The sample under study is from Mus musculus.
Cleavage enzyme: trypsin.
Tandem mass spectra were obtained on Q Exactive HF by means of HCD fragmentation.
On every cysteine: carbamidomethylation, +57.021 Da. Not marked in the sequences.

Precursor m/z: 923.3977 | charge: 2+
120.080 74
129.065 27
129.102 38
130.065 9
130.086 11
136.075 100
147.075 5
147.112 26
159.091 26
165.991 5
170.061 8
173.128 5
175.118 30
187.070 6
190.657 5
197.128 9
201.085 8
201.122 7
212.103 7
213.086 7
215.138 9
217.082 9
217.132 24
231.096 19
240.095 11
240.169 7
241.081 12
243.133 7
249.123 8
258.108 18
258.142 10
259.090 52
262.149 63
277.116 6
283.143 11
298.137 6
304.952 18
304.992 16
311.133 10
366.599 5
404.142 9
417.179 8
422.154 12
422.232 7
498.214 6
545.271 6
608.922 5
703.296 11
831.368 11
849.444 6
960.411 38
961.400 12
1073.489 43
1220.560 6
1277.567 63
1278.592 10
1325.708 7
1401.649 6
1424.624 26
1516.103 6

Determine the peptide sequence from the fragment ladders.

Precursor: m/z 923.3977; charge: 2+; neutral mass: 1844.781 Da.

y series read C-terminus first; origin at water plus a proton (19.018):
y1 175.118: +156.100 = R
y2 262.149: +87.031 = S
y ion 703.296: +441.147 = a stretch of undetermined residues
y ion 831.368: +128.072 = Q
y ion 960.411: +129.043 = E
y ion 1073.489: +113.078 = L/I
y ion 1220.560: +147.071 = F
y ion 1277.567: +57.007 = G
y ion 1424.624: +147.057 = F
Taking the last y ion from MH+ leaves 421.16 = a stretch of undetermined residues

Take a proton (1.007) as the start and read the b series from the N-terminus:
b2 259.090: +258.083 = a gap consistent with E + E
b3 422.154: +163.064 = Y

Partial sequence: [258.083 Da]YFGFLEQ[441.147 Da]SR. L stands for leucine or isoleucine, which have the same mass.

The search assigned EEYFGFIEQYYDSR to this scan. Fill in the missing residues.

258.083 Da is EE, whose residues add up to 258.085.
441.147 Da is YYD, whose residues add up to 441.154.
Its calculated mass is 1844.789 Da, and the precursor gives 1844.781.

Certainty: secure, 99%
Annotation: immonium Y 136.075; immonium F 120.080; y10 1277.567; y2 262.149; b2 259.090; y8 1073.489; y7 960.411; y1 175.118; y11 1424.624; a2 231.096; int. EQ 258.108; b3 422.154; b2-H2O 241.081; y6 831.368; int. EQ-H2O 240.095; y5 703.296; int. IE-CO 215.138; b3-H2O 404.142; int. IE 243.133; y9 1220.560